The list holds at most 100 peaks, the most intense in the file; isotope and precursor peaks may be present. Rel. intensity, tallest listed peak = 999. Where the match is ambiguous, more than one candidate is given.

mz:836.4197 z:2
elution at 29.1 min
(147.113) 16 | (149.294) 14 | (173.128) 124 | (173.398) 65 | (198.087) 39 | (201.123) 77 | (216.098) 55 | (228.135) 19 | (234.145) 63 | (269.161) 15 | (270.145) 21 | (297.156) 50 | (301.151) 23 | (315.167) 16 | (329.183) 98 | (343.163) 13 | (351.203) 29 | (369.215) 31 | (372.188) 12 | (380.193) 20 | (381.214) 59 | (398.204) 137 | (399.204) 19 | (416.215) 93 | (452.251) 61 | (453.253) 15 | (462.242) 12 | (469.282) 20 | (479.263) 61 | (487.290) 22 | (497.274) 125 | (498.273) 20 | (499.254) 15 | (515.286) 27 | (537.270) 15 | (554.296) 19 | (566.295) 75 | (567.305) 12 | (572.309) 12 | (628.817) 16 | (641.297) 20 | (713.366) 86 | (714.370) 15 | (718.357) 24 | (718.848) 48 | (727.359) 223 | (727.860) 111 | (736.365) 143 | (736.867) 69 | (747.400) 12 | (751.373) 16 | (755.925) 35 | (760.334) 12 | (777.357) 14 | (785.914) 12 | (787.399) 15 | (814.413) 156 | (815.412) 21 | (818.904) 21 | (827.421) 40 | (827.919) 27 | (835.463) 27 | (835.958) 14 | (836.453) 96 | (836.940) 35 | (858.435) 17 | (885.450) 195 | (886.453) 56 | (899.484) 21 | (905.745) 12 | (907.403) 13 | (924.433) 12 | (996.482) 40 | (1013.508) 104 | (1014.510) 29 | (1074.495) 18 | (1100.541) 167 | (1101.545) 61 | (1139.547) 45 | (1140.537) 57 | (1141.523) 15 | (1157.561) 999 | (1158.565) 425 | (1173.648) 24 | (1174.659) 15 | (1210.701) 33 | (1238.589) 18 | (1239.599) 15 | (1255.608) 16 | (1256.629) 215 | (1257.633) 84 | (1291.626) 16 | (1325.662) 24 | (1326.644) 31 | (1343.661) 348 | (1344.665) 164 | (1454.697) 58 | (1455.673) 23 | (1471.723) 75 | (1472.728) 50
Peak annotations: 147.11 y1, 173.13 a2, 198.09 internal-QS-H2O, 201.12 b2, 216.10 internal-QS, 228.14 internal-VQ, 234.15 y2, 297.16 internal-VQS-H2O, 301.15 internal-QAT, 315.17 internal-VQS, 329.18 b3, 372.19 internal-QSVG, 381.21 y3, 398.20 b4-H2O, 399.20 b4-H2O iso1, 416.22 b4, 452.25 y4, 453.25 y4 iso1, 487.29 a5, 497.27 b5-H2O, 498.27 b5-H2O iso1, 515.29 b5, 554.30 b6-H2O, 566.30 y5, 572.31 b6, 628.82 y12++, 713.37 y6, 714.37 y6 iso1, 727.36 y14-H2O++, 727.86 y14-H2O++ iso1, 736.37 y14++, 736.87 y14++ iso1, 787.40 b8, 814.41 y7, 815.41 y7 iso1, 827.42 p-H2O++, 827.92 p-H2O++ iso1, 858.44 b9, 885.45 y8, 886.45 y8 iso1, 996.48 y9-NH3, 1013.51 y9, 1014.51 y9 iso1, 1100.54 y10, 1101.55 y10 iso1, 1139.55 y11-H2O, 1140.54 y11-NH3, 1157.56 y11, 1158.57 y11 iso1, 1256.63 y12, 1257.63 y12 iso1, 1291.63 b13, 1325.66 y13-H2O, 1326.64 y13-NH3, 1343.66 y13, 1344.67 y13 iso1, 1454.70 y14-NH3, 1471.72 y14, 1472.73 y14 iso1
Ranking:
- TVQSVGSQATFNAFSK (confidence 0.99)
Molecular formula: C73H114N20O25
Monoisotopic mass: 1670.8264 Da
Share of listed intensity explained: 85%
Cleavages seen: 14 of 15
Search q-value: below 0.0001
Specificity: one end was not made by the enzyme
Order taken from the database: T1-V2

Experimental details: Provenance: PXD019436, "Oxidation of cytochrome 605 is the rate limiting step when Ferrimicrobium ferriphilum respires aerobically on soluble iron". The sample was taken from Ferrimicrobium acidiphilum DSM 19497. Recorded for this sample: run type: fraction series; strain: DSM 19497; material: cells; fraction: basic reverse phase fraction 10. Peptides were produced with trypsin as the protease. MS/MS on Orbitrap Fusion, fragmentation by HCD.